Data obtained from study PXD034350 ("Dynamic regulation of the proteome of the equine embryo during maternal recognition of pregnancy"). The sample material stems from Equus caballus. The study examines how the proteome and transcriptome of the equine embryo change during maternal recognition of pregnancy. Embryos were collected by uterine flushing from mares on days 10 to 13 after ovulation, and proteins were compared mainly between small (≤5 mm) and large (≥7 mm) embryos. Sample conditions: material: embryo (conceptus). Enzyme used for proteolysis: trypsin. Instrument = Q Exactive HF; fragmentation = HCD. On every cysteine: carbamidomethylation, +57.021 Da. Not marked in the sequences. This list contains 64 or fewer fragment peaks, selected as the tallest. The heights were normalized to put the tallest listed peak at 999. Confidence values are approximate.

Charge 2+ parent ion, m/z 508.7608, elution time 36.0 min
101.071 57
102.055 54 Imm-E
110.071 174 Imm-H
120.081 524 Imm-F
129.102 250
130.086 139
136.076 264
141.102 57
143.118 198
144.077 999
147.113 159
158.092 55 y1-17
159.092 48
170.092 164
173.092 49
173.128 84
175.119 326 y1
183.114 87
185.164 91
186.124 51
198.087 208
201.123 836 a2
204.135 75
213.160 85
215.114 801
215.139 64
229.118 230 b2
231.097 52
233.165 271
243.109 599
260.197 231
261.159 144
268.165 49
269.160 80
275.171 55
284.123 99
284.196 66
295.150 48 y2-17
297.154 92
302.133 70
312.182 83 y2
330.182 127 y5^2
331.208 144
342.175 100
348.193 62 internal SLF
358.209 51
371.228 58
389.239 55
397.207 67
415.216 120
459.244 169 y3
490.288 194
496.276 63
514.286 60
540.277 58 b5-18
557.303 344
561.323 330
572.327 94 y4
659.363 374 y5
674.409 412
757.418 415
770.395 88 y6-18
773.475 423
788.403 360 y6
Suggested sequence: DLESLFHR - near certain, 99%
Modified residues: none
Share of listed intensity explained: 30%
Source protein: Lamin-B2 (LMNB2, A0A3Q2HU54)
Protein positions: 150-157
Neutral mass: 1015.507 Da
Residues the ladder does not order: D1-L2